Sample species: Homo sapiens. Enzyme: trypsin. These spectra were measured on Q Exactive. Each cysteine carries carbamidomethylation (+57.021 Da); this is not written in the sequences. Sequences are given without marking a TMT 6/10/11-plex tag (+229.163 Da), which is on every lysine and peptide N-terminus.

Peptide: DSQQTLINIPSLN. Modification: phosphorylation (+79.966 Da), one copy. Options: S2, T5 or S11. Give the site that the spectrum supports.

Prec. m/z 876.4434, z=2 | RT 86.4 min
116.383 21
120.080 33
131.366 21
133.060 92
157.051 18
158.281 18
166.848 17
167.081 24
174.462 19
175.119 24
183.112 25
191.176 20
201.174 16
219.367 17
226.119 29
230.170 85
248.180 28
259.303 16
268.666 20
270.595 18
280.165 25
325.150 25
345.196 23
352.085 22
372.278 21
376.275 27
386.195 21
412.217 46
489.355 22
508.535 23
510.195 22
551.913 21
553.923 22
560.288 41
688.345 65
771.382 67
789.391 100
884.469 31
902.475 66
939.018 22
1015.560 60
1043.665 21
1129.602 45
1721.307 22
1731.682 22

The site is S11, and the peptide is written DSQQTLINIPS[+79.9663]LN. It is S11, and not T5, that fits b5+ at 789.391, b6+ at 902.475 and b7+ at 1015.560. A fit to b4+ at 688.345, b5+ at 789.391 and b6+ at 902.475 is obtained with S11 and not with S2.

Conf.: 99%
Peak annotations: y1+ at 133.060, y4+ at 510.195, b1+ at 345.196, b3+ at 560.288, b4+ at 688.345, b5+ at 789.391, b6+ at 902.475, b7+ at 1015.560, b8+ at 1129.602, y4-H3PO4+ at 412.217, b5-H2O+ at 771.382, b6-H2O+ at 884.469, intact tag at 230.170